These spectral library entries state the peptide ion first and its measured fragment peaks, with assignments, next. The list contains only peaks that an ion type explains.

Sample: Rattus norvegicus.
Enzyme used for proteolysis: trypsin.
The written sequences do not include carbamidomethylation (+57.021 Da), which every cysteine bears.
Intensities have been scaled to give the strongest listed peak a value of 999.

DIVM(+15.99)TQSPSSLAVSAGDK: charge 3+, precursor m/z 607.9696
101.072 156 imm Q
129.103 306 y1-18
130.087 178 y1-17
147.113 256 y1
157.097 125 internal-SP-28
167.081 98 internal-SP-18
185.093 151 internal-SP
201.124 999 a2
216.098 107 internal-QS
229.119 409 b2
247.111 128 internal-VM(+15.99)
262.140 152 y2
319.162 217 y3
328.187 107 b3
331.125 114 internal-SAGD
390.199 262 y4
475.222 120 b4
477.231 504 y5
576.301 308 y6
647.337 471 y7
760.419 93 y8
847.451 100 y9
Estimated confidence: almost certain, 99%

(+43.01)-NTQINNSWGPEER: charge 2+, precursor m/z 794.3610
101.071 543 imm Q
102.055 267 imm E
158.056 402 b1
175.119 999 y1
241.093 390 b2-18
259.104 288 b2
304.161 389 y2
369.152 664 b3-18
387.162 255 b3
530.256 349 y4
587.278 953 y5
773.359 384 y6
860.389 283 y7
974.430 269 y8
1071.450 262 y9-17
1088.475 863 y9
1201.557 455 y10
Estimated confidence: highly likely, 90%

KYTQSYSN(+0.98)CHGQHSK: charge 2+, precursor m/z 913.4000
101.071 125 imm Q
101.107 89 a1
110.071 435 imm H
129.102 999 y1-18
136.075 201 imm Y
225.097 106 internal-HS
230.113 147 internal-TQ
234.144 151 y2
274.154 97 b2-18
275.138 70 b2-17
292.165 135 b2
323.145 76 internal-HGQ
353.192 97 y3-18
371.202 210 y3
393.211 99 b3
410.177 36 internal-GQHS
556.282 207 y5
693.341 84 y6
853.373 172 y7
904.391 70 p-18^2
968.391 76 y8
973.423 58 b8
1055.431 148 y9
1218.496 107 y10
1305.528 175 y11
1416.558 76 y12-17
1534.621 78 y13
1535.629 87 y13 isotope
Estimated confidence: almost certain, 99%